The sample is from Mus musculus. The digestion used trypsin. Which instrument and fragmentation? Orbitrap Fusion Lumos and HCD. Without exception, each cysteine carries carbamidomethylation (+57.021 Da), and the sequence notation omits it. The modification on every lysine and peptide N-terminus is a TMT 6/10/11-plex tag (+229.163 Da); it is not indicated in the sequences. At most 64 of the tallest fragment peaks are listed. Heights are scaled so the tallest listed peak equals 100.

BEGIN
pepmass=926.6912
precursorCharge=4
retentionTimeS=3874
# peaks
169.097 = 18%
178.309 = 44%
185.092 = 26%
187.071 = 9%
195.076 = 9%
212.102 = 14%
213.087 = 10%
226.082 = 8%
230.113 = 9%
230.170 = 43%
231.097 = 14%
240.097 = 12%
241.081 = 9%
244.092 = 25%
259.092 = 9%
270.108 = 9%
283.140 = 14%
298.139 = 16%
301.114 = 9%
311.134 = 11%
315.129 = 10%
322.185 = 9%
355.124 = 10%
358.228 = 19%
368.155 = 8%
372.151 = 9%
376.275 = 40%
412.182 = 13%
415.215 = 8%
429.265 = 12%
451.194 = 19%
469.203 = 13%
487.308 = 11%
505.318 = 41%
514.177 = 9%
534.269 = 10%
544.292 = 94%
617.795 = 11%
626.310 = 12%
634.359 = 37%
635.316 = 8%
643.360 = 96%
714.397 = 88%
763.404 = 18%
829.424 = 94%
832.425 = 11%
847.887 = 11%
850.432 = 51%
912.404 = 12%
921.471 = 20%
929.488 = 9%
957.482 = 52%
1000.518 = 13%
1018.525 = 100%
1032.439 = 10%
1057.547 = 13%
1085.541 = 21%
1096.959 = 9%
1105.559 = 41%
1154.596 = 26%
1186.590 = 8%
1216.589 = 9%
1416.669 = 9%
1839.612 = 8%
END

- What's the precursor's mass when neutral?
  3702.736 Da [(m/z − 1.00728) × 4].

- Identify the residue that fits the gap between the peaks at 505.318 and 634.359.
  Gap 129.041: glutamate (E), residue mass 129.043.

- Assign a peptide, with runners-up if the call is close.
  {"QADVADQQTTELPAENGETENQSPASEEEK": "99%"}

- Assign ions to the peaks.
  169.097 is PA internal; 185.092 is SP internal; 187.071 is AD internal; 212.102 is QT-H2O internal; 213.087 is TE-H2O internal; 230.113 is QT internal; 230.170 is intact tag; 231.097 is TE internal; 241.081 is EE-H2O internal; 244.092 is DQ internal; 259.092 is EE internal; 298.139 is PAE internal; 301.114 is ENG internal; 315.129 is ADQ internal; 358.228 is b1; 372.151 is DQQ internal; 376.275 is y1; 412.182 is PAEN internal; 429.265 is b2; 469.203 is PAENG internal; 487.308 is y2-H2O; 505.318 is y2; 544.292 is b3; 634.359 is y3; 643.360 is b4; 714.397 is b5; 763.404 is y4; 829.424 is b6; 832.425 is y5-H2O; 850.432 is y5; 921.471 is y6; 929.488 is a7; 957.482 is b7; 1000.518 is y7-H2O; 1018.525 is y7; 1057.547 is a8; 1085.541 is b8; 1105.559 is y8; 1186.590 is b9; 1216.589 is y9-NH3; 1416.669 is b11

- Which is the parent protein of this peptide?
  Non-histone chromosomal protein HMG-14 (Hmgn1, P18608), residues 62 to 91.

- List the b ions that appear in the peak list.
  b1, b2, b3, b4, b5, b6, b7, b8, b9 and b11.